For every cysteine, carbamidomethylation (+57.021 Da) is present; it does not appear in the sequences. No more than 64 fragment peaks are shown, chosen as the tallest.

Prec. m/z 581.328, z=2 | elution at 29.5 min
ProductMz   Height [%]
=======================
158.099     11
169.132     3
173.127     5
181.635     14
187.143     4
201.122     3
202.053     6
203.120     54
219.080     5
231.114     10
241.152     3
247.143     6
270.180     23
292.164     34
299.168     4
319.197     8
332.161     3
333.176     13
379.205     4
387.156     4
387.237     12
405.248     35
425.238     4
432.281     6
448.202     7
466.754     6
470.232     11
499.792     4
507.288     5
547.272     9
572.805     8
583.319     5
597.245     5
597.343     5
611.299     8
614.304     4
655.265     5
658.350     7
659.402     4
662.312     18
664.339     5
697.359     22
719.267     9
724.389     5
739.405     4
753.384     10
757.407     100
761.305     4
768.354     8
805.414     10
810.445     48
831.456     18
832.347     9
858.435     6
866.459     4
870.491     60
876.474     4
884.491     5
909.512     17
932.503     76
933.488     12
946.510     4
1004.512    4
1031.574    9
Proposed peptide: YKLPIVDADK
P(correct): 0.99
Alternatives: none in contention
Formula: C54H88N12O16; Bond coverage: 6 of 9; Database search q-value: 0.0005; Protein match: Dephospho-CoA kinase CAB5 (CAB5, Q03941); Protein's organism: Saccharomyces cerevisiae; Order not shown by the fragments: P4-I5, A8-K10
Annotated peaks: 292.164 [b2], 333.176 [y3], 379.205 [y7(2+)], 387.237 [b3-H2O], 405.248 [b3], 425.238 [int(PIVD)], 448.202 [y4], 499.792 [y9(2+)], 547.272 [y5], 611.299 [int(PIVDAD)], 757.407 [y7], 870.491 [y8]
Looks chimeric with: MVTGDNILTAK/2 at m/z 581.81, with 231.114 [b2], 319.197 [y3], 332.161 [b3], 432.281 [y4], 659.402 [y6], 831.456 [y8], 932.503 [y9], 1031.574 [y10]

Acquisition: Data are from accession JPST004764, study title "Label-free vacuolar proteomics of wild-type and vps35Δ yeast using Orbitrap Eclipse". Origin (species): Saccharomyces cerevisiae. Experimental condition: strain: BY4741; material: isolated vacuoles; genotype: wild type; time: stationary phase. Digestion protease: trypsin. Spectra were recorded on Orbitrap Eclipse using HCD fragmentation.